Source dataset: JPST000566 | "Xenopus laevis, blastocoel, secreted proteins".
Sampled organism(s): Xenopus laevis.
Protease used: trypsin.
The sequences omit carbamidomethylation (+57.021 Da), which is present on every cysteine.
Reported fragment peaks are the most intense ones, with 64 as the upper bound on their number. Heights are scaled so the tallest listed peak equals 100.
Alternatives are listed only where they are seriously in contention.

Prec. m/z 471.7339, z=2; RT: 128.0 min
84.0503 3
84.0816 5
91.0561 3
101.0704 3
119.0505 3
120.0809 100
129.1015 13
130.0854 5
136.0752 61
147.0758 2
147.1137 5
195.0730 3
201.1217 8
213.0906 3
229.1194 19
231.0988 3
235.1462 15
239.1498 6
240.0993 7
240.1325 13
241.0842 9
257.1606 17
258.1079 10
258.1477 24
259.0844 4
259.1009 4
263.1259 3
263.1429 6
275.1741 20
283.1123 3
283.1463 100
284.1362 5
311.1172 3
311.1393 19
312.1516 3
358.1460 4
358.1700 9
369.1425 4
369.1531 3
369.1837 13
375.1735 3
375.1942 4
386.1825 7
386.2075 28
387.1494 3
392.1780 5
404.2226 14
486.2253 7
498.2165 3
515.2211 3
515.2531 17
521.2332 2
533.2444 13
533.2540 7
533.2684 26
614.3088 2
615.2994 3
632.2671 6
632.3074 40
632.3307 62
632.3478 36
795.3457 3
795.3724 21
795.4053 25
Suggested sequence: FYVEEQK 99%
Mods: none | Elemental formula: C44H63N9O14 | Error: +4.0 ppm | Explained intensity: 69% | Measured neutral mass: 941.453 Da | Residues whose order the peaks leave open: none
Annotation:
84.0816	Imm-K-NH3
101.0704	Imm-Q
120.0809	Imm-F
129.1015	y1-H2O+
130.0854	y1-NH3+
136.0752	Imm-Y
147.1137	y1+
201.1217	VE-CO internal
229.1194	VE internal
235.1462	YV-CO internal
240.0993	EQ-H2O internal
257.1606	y2-H2O+
258.1079	EQ internal
258.1477	y2-NH3+
263.1429	YV internal
275.1741	y2+
283.1463	a2+
311.1393	b2+
369.1425	EEQ-H2O internal
386.2075	y3-H2O+
387.1494	EEQ internal
392.1780	YVE internal
404.2226	y3+
486.2253	VEEQ internal
515.2531	y4-H2O+
521.2332	b4-H2O+
533.2540	y4+
614.3088	y5-H2O+
615.2994	y5-NH3+
632.3307	y5+
795.3724	y6+